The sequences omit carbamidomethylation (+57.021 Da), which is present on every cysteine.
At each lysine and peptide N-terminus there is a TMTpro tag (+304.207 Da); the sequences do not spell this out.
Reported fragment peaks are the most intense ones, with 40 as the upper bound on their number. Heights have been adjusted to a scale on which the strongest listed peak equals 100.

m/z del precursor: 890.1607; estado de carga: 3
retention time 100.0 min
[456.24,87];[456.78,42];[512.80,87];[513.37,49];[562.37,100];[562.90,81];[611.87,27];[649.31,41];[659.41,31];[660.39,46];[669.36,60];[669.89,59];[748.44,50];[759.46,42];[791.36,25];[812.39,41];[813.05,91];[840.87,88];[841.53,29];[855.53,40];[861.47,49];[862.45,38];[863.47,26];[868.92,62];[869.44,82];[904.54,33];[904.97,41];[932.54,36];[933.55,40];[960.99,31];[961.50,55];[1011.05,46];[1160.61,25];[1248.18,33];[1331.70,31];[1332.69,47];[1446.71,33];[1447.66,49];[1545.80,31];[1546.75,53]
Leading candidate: VVGVHDLVVDGNDLALVM[Oxidation]DLVR (prob. 0.99)
Mods: oxidation on M18
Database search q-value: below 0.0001
Ion assignments: b6^2 456.24 | b7^2 512.80 | b8^2 562.37 | b9^2 611.87 | y5 649.31 | b4 659.41 | b10^2 669.36 | y6 748.44 | b13^2 812.39 | y7 861.47 | b14^2 869.44 | b15^2 904.97 | y8 932.54 | b16^2 961.50 | b17^2 1011.05 | y10 1160.61 | y12 1331.70 | y13 1446.71 | y14 1545.80

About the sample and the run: The sample derives from Streptomyces formicae. Recorded for this sample: material: whole-cell biomass; medium: SFM agar; time: 5 days growth. The proteins had been digested by trypsin. Spectra were acquired by CID fragmentation; the instrument was Orbitrap Eclipse. Fragment m/z values are accurate only to about 0.5.